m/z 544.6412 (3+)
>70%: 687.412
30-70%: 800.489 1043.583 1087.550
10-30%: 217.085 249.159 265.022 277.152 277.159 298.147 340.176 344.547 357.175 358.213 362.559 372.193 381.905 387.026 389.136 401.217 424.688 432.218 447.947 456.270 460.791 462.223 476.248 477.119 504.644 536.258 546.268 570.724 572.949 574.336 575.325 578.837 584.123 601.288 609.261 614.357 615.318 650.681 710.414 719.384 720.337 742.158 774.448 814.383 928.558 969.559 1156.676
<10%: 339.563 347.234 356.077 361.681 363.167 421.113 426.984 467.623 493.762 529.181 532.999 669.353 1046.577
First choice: AQYLIDQLLAEARK (confidence 99%)
Formula: C73H122N20O22
Theoretical neutral mass: 1630.9043 Da
Mass error: -1.5 ppm
Intensity explained: 31%
Backbone bonds with an ion: 7 of 13
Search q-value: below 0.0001
Precursor neutral mass: 1630.902 Da
Residues whose order the peaks leave open: A1-Y3, A10-K14
Fragment ions: 687.412: y6, 800.489: y7, 1043.583: y9, 574.336: y5, 928.558: y8, 578.837: y10^2+, 1156.676: y10, 476.248: b4, 456.270: y8-17^2+, 357.175: int(IDQ), 363.167: b3

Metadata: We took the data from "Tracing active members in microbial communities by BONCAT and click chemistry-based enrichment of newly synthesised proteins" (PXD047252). The study covers Saccharomyces cerevisiae and Escherichia coli str. K-12 substr. W3110. The sample: extract: newly synthesised protein eluate (amino acid-blocked streptavidin beads). Digested with trypsin. The experiment used Bruker Daltonics timsTOF series as its mass spectrometer.